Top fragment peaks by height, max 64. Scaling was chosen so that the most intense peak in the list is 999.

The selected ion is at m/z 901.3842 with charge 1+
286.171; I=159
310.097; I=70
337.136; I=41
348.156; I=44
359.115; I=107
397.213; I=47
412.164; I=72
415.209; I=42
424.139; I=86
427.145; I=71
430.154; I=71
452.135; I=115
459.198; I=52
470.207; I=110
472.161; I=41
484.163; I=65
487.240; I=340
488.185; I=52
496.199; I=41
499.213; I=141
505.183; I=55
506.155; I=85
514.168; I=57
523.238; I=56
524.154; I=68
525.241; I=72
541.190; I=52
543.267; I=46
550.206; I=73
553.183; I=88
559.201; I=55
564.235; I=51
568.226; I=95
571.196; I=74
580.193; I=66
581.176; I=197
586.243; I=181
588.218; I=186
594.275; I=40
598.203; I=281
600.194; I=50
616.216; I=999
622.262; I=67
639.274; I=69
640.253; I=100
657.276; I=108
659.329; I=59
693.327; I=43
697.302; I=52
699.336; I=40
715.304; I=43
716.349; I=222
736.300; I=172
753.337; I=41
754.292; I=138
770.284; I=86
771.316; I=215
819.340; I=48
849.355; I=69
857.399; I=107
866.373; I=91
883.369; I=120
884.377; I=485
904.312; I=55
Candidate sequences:
1. GEGDQEPGL (almost certain, 99%)
Elemental formula: C36H56N10O17
Calculated monoisotopic mass: 900.3825 Da
Mass error: -6.2 ppm
Share of listed intensity explained: 32%
Bond coverage: 5 of 8
From protein: DnaJ homolog subfamily A member 1 (DNAJA1, P31689)
Organism: Homo sapiens
Precursor neutral mass: 900.377 Da
Order not fixed by the main ion series: G1-E2, G3-D4, P7-G8
Assigned peaks: 286.171 -> y3, 415.209 -> y4, 543.267 -> y5, 715.304 -> y7, 359.115 -> b4, 616.216 -> b6, 770.284 -> b8, 397.213 -> y4-18, 525.241 -> y5-18, 697.302 -> y7-18, 598.203 -> b6-18, 588.218 -> a6, 883.369 -> precursor-18, 430.154 -> internal EGDQ

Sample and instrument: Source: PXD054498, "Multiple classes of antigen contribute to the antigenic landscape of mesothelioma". Species sampled: Homo sapiens. Sample conditions: material: pleural effusion cells; clinical group: epithelioid malignant pleural mesothelioma; extract: HLA class I peptides (W6/32 immunoprecipitation). There was no protease digestion in this experiment. Measurements were performed with Bruker Daltonics timsTOF series as the instrument.